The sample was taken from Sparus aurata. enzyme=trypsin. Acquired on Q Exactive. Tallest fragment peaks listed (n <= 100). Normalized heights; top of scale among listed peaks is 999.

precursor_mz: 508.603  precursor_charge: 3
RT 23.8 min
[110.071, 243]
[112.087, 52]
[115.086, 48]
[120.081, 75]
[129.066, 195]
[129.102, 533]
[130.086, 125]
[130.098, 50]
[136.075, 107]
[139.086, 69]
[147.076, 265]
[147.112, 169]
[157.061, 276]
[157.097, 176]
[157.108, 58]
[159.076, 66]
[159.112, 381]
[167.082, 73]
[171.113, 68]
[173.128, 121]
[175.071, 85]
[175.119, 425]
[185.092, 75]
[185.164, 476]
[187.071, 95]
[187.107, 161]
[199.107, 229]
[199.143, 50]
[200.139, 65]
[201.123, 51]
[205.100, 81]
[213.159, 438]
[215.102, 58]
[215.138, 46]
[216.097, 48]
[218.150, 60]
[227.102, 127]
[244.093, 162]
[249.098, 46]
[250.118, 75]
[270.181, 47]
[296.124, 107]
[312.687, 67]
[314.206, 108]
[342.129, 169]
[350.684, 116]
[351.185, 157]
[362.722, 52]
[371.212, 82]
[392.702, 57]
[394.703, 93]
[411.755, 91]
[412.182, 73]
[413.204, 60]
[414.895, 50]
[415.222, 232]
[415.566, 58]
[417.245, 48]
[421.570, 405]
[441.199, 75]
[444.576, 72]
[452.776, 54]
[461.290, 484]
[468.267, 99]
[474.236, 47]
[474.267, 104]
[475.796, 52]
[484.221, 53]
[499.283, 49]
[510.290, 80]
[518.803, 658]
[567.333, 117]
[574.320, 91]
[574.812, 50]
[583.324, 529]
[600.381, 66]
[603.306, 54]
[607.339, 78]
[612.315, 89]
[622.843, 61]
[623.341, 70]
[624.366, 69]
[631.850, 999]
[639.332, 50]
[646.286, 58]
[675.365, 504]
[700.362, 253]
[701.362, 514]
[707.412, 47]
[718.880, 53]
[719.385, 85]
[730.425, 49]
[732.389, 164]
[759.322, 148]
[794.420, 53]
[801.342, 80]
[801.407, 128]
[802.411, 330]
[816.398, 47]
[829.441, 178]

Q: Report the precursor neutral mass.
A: First m/z − 1.00728, then × 3: 1522.787 Da.

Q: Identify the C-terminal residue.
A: Arginine [R].

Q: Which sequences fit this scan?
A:
  SSSPEDVVVVHGRR (0.99)

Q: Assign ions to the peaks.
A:
110.07 → immonium H
112.09 → immonium R-NH3
147.08 → a2
157.06 → b2-H2O
157.11 → y1-H2O
175.07 → b2
175.12 → y1
244.09 → b3-H2O
312.69 → y5++
342.13 → internal PED
351.19 → internal HGR
371.21 → y3-NH3
411.76 → y7++
421.57 → y11+++
441.20 → internal PEDV
452.78 → y8-NH3++
461.29 → y8++
510.29 → y9-NH3++
518.80 → y9++
574.32 → y10-H2O++
574.81 → y10-NH3++
583.32 → y10++
607.34 → y5-NH3
622.84 → y11-H2O++
623.34 → y11-NH3++
624.37 → y5
631.85 → y11++
639.33 → internal PEDVVV
675.37 → y12++
718.88 → y13++
719.39 → y13++ 13C